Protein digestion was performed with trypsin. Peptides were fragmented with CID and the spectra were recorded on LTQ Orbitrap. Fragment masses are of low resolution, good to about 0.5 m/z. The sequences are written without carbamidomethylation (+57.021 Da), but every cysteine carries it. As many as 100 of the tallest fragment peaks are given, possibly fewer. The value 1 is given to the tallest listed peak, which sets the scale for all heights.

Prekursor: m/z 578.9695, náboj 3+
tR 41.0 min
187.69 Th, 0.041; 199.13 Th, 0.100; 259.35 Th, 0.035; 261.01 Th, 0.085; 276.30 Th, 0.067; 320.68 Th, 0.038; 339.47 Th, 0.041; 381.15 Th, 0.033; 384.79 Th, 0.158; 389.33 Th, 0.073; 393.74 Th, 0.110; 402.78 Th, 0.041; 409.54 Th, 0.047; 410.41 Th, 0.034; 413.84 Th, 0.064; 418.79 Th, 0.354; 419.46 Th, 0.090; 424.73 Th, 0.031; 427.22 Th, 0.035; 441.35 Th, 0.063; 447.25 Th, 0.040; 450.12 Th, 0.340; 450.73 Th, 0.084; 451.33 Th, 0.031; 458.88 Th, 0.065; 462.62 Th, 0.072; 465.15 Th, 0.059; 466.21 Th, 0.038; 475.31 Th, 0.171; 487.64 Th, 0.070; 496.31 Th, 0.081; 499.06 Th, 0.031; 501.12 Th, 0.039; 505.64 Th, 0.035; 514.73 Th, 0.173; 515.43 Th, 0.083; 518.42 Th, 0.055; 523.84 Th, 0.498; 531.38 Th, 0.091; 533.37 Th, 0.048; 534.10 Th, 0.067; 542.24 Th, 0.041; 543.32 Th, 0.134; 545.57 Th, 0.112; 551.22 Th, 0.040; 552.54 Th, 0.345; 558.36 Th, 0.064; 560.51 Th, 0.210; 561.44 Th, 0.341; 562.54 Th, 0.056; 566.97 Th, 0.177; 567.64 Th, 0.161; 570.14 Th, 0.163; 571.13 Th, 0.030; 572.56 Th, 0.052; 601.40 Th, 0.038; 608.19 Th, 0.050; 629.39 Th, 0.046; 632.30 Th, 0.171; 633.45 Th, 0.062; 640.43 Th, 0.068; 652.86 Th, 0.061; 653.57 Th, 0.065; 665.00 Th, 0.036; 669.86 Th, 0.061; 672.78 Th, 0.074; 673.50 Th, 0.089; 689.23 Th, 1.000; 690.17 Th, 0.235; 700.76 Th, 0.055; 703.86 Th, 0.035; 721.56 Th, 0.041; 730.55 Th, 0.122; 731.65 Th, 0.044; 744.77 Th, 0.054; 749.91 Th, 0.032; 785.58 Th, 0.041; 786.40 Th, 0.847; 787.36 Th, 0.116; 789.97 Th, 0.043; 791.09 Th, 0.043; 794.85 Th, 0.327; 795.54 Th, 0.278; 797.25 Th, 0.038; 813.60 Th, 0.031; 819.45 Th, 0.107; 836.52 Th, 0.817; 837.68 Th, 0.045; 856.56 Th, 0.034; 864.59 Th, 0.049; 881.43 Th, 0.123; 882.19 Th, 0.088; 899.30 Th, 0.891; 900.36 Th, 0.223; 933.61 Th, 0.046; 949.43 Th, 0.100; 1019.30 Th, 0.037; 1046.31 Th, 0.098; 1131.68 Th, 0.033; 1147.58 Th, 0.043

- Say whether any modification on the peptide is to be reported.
  The answer is no.

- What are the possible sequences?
  QSLLQSELFGNELEK [0.99]

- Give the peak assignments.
  b2-NH3 199.13; b7-H2O 2+ 384.79; y3 389.33; b7 2+ 393.74; y7 2+ 418.79; b8 2+ 450.12; y8 2+ 475.31; b9-H2O 2+ 514.73; b9 2+ 523.84; b10-H2O 2+ 543.32; b10 2+ 552.54; b5 570.14; b5 iso1 571.13; y5 632.30; y5 iso1 633.45; y6 689.23; y6 iso1 690.17; y12 2+ 703.86; b13 2+ 730.55; b7 786.40; b7 iso1 787.36; b14 2+ 794.85; y7 836.52; y7 iso1 837.68; b8-H2O 881.43; b8 899.30; b8 iso1 900.36; y8 949.43; b9 1046.31

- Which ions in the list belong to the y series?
  y3, y5, y6, y7, y8 and y12.